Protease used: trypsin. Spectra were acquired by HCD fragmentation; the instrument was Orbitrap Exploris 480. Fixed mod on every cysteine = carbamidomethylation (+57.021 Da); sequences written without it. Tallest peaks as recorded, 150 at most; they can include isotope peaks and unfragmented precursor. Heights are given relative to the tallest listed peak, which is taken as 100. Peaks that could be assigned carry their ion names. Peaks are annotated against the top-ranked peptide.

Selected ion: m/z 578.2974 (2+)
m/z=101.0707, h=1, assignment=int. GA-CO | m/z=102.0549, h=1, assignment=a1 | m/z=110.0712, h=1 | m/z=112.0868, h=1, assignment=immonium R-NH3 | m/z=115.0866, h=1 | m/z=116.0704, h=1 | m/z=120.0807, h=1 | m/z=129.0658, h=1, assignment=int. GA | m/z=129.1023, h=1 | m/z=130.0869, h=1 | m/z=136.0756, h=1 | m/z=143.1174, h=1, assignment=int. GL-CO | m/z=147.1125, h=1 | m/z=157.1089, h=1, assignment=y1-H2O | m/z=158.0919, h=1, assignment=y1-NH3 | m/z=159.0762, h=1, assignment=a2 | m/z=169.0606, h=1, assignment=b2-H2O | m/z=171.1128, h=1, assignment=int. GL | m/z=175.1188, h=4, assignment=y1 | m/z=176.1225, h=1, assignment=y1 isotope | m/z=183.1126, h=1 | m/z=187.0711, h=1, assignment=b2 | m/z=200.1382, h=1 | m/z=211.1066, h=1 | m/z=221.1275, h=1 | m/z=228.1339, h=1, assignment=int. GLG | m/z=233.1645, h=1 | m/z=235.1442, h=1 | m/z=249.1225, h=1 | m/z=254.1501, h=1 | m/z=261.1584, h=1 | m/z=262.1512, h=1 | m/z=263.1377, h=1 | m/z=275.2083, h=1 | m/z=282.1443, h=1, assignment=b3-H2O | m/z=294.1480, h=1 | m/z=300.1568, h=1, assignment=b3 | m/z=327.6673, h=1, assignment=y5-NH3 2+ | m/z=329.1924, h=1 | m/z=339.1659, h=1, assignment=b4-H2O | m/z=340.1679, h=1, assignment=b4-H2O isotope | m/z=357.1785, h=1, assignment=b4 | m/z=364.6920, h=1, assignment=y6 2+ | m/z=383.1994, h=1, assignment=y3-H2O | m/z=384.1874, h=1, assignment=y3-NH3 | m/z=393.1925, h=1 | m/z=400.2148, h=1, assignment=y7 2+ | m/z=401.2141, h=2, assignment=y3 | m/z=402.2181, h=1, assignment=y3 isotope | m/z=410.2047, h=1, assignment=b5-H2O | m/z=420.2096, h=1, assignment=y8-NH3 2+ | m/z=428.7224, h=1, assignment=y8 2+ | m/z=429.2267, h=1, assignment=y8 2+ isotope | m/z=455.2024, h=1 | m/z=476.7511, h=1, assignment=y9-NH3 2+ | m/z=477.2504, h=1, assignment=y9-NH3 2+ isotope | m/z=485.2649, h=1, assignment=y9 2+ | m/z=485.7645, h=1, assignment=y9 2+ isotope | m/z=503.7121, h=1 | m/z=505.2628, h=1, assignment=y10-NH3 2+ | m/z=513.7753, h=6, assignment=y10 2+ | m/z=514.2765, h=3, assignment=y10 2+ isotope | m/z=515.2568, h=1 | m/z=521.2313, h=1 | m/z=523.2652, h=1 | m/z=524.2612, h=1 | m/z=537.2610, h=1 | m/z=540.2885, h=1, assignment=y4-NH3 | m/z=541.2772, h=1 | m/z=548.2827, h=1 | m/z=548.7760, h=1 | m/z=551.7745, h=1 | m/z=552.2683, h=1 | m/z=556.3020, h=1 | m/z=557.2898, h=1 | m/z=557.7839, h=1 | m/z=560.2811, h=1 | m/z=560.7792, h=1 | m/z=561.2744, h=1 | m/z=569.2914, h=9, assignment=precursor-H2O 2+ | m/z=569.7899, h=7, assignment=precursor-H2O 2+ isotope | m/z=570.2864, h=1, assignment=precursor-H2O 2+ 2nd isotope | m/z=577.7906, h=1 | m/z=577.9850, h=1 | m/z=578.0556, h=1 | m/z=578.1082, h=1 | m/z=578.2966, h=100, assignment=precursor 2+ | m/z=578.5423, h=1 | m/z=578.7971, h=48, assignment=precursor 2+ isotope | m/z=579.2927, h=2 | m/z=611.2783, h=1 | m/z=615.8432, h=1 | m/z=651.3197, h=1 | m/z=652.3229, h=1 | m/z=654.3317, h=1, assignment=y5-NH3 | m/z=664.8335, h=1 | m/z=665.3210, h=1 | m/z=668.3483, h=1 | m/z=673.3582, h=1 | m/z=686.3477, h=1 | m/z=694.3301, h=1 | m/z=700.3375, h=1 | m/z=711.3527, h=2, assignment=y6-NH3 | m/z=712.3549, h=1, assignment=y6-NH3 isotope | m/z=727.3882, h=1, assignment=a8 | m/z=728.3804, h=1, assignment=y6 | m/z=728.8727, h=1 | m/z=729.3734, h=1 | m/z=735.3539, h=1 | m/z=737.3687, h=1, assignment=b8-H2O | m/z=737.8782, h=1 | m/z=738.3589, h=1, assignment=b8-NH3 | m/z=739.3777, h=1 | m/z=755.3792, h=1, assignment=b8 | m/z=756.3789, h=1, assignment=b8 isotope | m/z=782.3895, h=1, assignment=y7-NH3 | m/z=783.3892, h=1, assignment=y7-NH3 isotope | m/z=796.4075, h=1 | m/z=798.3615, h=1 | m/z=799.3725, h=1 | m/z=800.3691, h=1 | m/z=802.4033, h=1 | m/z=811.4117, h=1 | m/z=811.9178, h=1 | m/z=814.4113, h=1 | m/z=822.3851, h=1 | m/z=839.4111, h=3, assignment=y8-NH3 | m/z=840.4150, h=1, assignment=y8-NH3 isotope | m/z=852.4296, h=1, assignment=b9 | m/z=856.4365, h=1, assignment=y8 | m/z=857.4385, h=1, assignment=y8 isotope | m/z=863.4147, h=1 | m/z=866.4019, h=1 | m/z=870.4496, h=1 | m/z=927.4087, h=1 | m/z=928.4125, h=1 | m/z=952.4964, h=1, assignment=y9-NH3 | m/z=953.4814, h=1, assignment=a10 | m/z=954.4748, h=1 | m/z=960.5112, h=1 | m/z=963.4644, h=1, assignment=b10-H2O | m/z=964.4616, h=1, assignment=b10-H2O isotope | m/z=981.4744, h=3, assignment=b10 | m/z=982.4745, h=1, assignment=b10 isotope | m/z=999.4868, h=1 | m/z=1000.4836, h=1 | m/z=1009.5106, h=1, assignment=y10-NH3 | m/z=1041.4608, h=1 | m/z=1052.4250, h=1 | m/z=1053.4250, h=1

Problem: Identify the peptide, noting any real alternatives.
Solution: EGLGAGNRPER
Certainty: 0.99
Next best: none close

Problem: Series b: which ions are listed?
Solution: b2, b3, b4, b8, b9 and b10.

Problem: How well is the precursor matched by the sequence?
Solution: The mass error is +0.9 ppm, as the calculated m/z is 578.2969.

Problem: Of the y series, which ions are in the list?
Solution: y1, y3, y6, y7, y8, y9 and y10.

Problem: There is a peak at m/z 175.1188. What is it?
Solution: What appears at m/z 175.1188 is y1, namely the last residue (R), charge 1+.